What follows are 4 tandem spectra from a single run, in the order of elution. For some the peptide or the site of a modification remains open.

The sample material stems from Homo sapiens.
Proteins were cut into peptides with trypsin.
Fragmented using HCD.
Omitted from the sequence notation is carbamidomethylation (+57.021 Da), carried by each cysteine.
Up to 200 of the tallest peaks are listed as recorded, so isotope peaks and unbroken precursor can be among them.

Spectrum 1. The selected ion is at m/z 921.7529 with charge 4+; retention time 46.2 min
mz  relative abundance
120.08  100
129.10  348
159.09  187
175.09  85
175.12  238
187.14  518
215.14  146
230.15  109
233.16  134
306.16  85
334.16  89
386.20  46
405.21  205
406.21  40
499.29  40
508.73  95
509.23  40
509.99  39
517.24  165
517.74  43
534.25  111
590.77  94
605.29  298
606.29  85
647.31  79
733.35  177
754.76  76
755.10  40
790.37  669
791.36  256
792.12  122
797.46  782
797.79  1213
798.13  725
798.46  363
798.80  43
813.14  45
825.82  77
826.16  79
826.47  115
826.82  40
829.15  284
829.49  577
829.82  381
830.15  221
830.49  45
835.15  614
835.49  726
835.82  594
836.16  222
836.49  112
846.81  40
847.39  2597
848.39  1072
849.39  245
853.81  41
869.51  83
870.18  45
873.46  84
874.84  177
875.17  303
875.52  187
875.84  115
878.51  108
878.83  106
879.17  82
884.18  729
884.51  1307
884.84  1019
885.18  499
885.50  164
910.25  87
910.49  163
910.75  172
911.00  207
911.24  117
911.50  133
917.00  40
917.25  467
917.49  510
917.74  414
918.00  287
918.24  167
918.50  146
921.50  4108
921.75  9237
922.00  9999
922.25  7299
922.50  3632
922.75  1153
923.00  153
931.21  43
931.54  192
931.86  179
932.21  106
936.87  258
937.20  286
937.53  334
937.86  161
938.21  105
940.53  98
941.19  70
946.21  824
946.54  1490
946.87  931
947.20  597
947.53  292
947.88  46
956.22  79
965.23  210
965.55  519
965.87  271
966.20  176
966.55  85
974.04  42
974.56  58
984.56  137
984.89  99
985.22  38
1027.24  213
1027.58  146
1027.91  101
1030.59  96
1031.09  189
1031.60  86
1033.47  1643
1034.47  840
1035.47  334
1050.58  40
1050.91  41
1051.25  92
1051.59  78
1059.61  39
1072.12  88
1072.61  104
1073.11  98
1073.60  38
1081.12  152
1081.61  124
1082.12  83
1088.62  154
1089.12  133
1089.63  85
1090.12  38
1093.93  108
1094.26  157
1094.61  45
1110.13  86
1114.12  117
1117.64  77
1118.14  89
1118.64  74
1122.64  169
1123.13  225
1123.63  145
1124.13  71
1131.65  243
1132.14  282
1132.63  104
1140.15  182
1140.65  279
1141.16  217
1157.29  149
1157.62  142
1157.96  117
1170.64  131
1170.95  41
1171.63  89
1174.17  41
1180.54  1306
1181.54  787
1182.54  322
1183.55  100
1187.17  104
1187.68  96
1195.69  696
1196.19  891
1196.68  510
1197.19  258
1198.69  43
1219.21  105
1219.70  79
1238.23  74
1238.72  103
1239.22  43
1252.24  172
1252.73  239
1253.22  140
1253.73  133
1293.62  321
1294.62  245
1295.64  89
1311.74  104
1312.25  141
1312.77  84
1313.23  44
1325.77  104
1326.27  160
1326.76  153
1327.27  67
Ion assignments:
* 175.12 = y1 +R
* 405.21 = y3 +TE
* 534.25 = y4 +E
* 605.29 = y5 +A
* 733.35 = y6 +Q
* 790.37 = y7 +G
* 847.39 = y8 +G
* 1033.47 = y9 +W
* 517.24 = y9++
* 1180.54 = y10 +F
* 590.77 = y10++
* 1293.62 = y11 +I
* 647.31 = y11++
* 215.14 = b2 +TL
* 386.20 = b4 +GN
* 499.29 = b5 +I
* 1198.69 = b11
* 974.04 = b17++
* 1030.59 = b18++ +I
* 1081.12 = b19++ +T
* 1131.65 = b20++ +T
* 754.76 = b20+++
* 1195.69 = b21++ +K
* 797.46 = b21+++
* 1252.24 = b22++ +I
* 835.15 = b22+++
* 1325.77 = b23++ +F
* 884.18 = b23+++
* 946.21 = b24+++ +W
* 1050.58 = b28+++
* 508.73 = y9-NH3++
* 965.55 = b17-NH3++
* 1072.12 = b19-H2O++
* 1122.64 = b20-H2O++
* 1123.13 = b20-NH3++
* 1187.17 = b21-NH3++
* 187.14 = a2
* 917.00 = prec-H2O++++
* 917.25 = prec-NH3++++
* 921.50 = prec++++
* 230.15 = int TK
* 306.16 = int FW-CO
* 334.16 = int FW
* 120.08 = F immonium
* 159.09 = W immonium
* 406.21 = y3 iso1
* 509.23 = y9-NH3++ iso1
* 517.74 = y9++ iso1
* 606.29 = y5 iso1
* 755.10 = b20+++ iso1
* 797.79 = b21+++ iso1
* 798.13 = b21+++ iso2
* 798.46 = b21+++ iso3
* 835.49 = b22+++ iso1
* 835.82 = b22+++ iso2
* 836.16 = b22+++ iso3
* 848.39 = y8 iso1
* 849.39 = y8 iso2
* 884.51 = b23+++ iso1
* 884.84 = b23+++ iso2
* 885.18 = b23+++ iso3
* 917.49 = prec-NH3++++ iso1
* 917.74 = prec-NH3++++ iso2
* 918.00 = prec-NH3++++ iso3
* 921.75 = prec++++ iso1
* 922.00 = prec++++ iso2
* 922.25 = prec++++ iso3
* 946.54 = b24+++ iso1
* 946.87 = b24+++ iso2
* 947.20 = b24+++ iso3
* 1031.09 = b18++ iso1
* 1031.60 = b18++ iso2
* 1034.47 = y9 iso1
* 1035.47 = y9 iso2
* 1050.91 = b28+++ iso1
* 1051.25 = b28+++ iso2
* 1051.59 = b28+++ iso3
* 1072.61 = b19-H2O++ iso1
* 1073.11 = b19-H2O++ iso2
* 1123.63 = b20-NH3++ iso1
* 1124.13 = b20-NH3++ iso2
* 1181.54 = y10 iso1
* 1182.54 = y10 iso2
* 1183.55 = y10 iso3
* 1196.19 = b21++ iso1
* 1196.68 = b21++ iso2
* 1197.19 = b21++ iso3
* 1294.62 = y11 iso1
* 1295.64 = y11 iso2
* 1326.27 = b23++ iso1
Peptide: TLGNILKSKGWRRSSYVITTKIFWGGQAETER selected as M+1, highly likely

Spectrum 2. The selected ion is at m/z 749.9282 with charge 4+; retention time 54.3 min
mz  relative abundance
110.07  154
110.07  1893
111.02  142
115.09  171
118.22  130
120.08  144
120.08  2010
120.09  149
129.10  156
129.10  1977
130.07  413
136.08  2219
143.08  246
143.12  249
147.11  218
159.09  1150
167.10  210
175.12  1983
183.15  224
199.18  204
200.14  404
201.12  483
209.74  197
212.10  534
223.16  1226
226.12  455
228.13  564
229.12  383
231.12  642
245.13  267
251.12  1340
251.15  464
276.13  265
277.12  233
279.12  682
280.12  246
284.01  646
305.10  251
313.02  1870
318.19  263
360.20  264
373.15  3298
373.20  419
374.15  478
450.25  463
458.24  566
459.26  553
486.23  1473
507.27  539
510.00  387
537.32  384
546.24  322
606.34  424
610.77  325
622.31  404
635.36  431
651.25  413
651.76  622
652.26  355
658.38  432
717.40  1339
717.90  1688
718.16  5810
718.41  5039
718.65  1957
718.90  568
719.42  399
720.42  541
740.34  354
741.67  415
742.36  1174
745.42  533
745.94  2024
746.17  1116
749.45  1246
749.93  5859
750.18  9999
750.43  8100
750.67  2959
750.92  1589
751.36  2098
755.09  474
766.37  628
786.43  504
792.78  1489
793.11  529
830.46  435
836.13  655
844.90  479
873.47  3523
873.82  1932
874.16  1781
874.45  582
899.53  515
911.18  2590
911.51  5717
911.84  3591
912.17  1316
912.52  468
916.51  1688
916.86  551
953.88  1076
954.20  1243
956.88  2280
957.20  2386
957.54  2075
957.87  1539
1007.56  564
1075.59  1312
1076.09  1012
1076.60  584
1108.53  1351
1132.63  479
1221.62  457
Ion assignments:
* 175.12 = y1 +R
* 360.20 = y3 +AN
* 507.27 = y4 +F
* 606.34 = y5 +V
* 792.78 = y21+++
* 873.47 = y23+++ +IE
* 911.18 = y24+++ +I
* 956.88 = y25+++ +H
* 717.90 = y25++++
* 745.42 = b13++
* 537.32 = b10-H2O++
* 658.38 = b12-H2O++
* 110.07 = H immonium
* 120.08 = F immonium
* 136.08 = Y immonium
* 793.11 = y21+++ iso1
* 911.51 = y24+++ iso1
* 911.84 = y24+++ iso2
* 912.17 = y24+++ iso3
Peptide: KHIIEGLRGSLERLQLGYVDIVFANR, highly likely

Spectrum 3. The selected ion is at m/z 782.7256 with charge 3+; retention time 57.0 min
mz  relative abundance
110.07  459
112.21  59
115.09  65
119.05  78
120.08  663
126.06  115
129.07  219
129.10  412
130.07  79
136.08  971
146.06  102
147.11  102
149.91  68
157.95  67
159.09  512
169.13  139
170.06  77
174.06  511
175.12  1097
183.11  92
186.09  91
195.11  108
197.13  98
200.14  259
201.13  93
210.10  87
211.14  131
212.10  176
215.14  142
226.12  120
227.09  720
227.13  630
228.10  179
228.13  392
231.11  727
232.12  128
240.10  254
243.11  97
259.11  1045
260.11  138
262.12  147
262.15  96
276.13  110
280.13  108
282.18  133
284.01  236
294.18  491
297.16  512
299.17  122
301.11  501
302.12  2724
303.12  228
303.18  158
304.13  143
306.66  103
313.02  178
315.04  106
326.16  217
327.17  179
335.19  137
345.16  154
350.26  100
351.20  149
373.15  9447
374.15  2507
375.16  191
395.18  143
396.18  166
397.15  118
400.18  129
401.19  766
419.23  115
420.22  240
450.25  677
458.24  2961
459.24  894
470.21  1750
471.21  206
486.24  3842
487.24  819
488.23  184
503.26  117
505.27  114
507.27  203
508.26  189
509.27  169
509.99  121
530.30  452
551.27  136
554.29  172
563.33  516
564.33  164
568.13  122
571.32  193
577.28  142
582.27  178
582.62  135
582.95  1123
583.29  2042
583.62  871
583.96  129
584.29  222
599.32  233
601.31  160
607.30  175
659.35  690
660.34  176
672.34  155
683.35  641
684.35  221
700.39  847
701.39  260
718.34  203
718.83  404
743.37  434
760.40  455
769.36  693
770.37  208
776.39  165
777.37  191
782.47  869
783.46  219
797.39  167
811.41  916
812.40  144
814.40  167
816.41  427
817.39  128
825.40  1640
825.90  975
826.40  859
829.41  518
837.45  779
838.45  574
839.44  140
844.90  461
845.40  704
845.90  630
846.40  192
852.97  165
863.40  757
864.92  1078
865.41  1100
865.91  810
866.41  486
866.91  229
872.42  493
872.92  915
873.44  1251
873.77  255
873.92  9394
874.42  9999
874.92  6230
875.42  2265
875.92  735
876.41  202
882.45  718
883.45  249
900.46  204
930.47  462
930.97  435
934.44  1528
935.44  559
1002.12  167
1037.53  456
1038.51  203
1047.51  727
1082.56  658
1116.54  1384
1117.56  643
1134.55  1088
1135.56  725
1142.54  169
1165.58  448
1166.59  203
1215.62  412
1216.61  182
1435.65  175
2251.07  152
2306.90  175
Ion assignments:
* 175.12 = y1 +R
* 303.18 = y2 +Q
* 450.25 = y3 +F
* 563.33 = y4 +L
* 700.39 = y5 +H
* 837.45 = y6 +H
* 419.23 = y6++
* 1037.53 = y8 +AE
* 1165.58 = y9 +Q
* 777.37 = y12++ +VCE
* 259.11 = b2 +[Gln->pyro-Glu]-QF
* 373.15 = b3 +N
* 486.24 = b4 +L
* 599.32 = b5 +I
* 718.83 = y11-H2O++
* 865.41 = y14-H2O++
* 231.11 = a2
* 345.16 = a3
* 458.24 = a4
* 571.32 = a5
* 294.18 = int PPV
* 110.07 = H immonium
* 120.08 = F immonium
* 232.12 = a2 iso1
* 260.11 = b2 iso1
* 374.15 = b3 iso1
* 375.16 = b3 iso2
* 459.24 = a4 iso1
* 487.24 = b4 iso1
* 564.33 = y4 iso1
* 701.39 = y5 iso1
* 865.91 = y14-H2O++ iso1
* 1166.59 = y9 iso1
Peptide: [Gln->pyro-Glu]-QFNLIPPVCEQAEHHLFQR, highly likely

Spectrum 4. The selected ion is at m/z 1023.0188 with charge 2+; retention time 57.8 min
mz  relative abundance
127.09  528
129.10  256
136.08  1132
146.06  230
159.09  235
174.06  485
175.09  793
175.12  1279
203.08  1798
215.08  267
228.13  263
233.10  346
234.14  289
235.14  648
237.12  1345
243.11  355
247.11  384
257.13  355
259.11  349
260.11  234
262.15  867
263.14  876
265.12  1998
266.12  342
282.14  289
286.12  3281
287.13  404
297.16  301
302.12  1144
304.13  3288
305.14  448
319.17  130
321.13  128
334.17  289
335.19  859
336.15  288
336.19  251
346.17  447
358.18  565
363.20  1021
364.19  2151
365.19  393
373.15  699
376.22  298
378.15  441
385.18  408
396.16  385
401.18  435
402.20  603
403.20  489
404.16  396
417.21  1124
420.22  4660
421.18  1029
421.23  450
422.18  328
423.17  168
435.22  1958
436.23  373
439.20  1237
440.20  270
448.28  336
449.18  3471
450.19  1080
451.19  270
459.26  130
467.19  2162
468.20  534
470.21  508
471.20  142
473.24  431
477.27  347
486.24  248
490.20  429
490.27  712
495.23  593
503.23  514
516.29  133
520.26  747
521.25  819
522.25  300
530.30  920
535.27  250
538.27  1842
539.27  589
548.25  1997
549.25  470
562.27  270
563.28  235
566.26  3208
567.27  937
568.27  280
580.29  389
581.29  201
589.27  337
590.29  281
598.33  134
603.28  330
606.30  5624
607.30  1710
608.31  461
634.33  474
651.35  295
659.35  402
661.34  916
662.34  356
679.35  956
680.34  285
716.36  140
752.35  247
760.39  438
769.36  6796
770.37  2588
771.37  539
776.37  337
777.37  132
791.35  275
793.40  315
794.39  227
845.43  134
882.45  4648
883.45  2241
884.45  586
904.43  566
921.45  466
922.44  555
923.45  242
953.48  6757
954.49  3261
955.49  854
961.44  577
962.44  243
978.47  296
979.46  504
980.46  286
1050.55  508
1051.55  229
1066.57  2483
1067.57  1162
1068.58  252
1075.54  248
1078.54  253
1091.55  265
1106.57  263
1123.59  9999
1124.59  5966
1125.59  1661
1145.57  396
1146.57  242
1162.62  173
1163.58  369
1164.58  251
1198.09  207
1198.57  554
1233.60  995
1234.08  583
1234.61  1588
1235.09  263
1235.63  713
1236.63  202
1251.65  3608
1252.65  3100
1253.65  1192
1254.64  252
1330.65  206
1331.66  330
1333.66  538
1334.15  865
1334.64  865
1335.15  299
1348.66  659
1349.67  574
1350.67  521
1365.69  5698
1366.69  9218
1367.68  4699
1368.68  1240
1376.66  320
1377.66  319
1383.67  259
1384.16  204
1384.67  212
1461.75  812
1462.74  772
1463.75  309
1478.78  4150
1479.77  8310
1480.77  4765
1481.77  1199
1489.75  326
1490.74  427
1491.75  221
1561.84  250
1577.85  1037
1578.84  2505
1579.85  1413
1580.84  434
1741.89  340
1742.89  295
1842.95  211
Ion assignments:
* 175.12 = y1 +R
* 262.15 = y2 +S
* 363.20 = y3 +T
* 420.22 = y4 +G
* 606.30 = y5 +W
* 769.36 = y6 +Y
* 882.45 = y7 +L
* 953.48 = y8 +A
* 1066.57 = y9 +L
* 1123.59 = y10 +G
* 1251.65 = y11 +Q
* 1365.69 = y12 +N
* 1478.78 = y13 +I
* 1577.85 = y14 +V
* 203.08 = b2 +AM
* 304.13 = b3 +T
* 467.19 = b4 +Y
* 566.26 = b5 +V
* 679.35 = b6 +I
* 921.45 = b8 +NQ
* 978.47 = b9 +G
* 1091.55 = b10 +L
* 346.17 = y3-NH3
* 403.20 = y4-NH3
* 589.27 = y5-NH3
* 1106.57 = y10-NH3
* 1348.66 = y12-NH3
* 1461.75 = y13-NH3
* 286.12 = b3-H2O
* 449.18 = b4-H2O
* 661.34 = b6-H2O
* 776.37 = b7-NH3
* 904.43 = b8-NH3
* 961.44 = b9-NH3
* 1145.57 = b11-NH3
* 175.09 = a2
* 439.20 = a4
* 538.27 = a5
* 651.35 = a6
* 215.08 = int MT-H2O
* 228.13 = int IN
* 233.10 = int MT
* 235.14 = int YV-CO
* 237.12 = int TY-CO
* 243.11 = int NQ
* 247.11 = int TY-H2O
* 263.14 = int YV
* 265.12 = int TY
* 364.19 = int TYV
* 376.22 = int YVI
* 378.15 = int MTY-H2O
* 396.16 = int MTY
* 477.27 = int TYVI
* 490.27 = int YVIN
* 495.23 = int MTYV
* 520.26 = int LYWG
* 136.08 = Y immonium
* 159.09 = W immonium
* 266.12 = int TY iso1
* 287.13 = b3-H2O iso1
* 305.14 = b3 iso1
* 365.19 = int TYV iso1
* 440.20 = a4 iso1
* 450.19 = b4-H2O iso1
* 451.19 = b4-H2O iso2
* 468.20 = b4 iso1
* 539.27 = a5 iso1
* 567.27 = b5 iso1
* 607.30 = y5 iso1
* 608.31 = y5 iso2
* 662.34 = b6-H2O iso1
* 770.37 = y6 iso1
* 771.37 = y6 iso2
* 777.37 = b7-NH3 iso1
* 883.45 = y7 iso1
* 884.45 = y7 iso2
* 954.49 = y8 iso1
* 955.49 = y8 iso2
* 962.44 = b9-NH3 iso1
* 1067.57 = y9 iso1
* 1068.58 = y9 iso2
* 1124.59 = y10 iso1
* 1125.59 = y10 iso2
* 1146.57 = b11-NH3 iso1
* 1252.65 = y11 iso1
* 1253.65 = y11 iso2
* 1349.67 = y12-NH3 iso1
* 1350.67 = y12-NH3 iso2
* 1479.77 = y13 iso1
* 1480.77 = y13 iso2
* 1481.77 = y13 iso3
* 1578.84 = y14 iso1
* 1579.85 = y14 iso2
Peptide: AMTYVINQGLALYWGTSR selected as M+1, about even / AMTYVIN[Deamidated]QGLALYWGTSR, less likely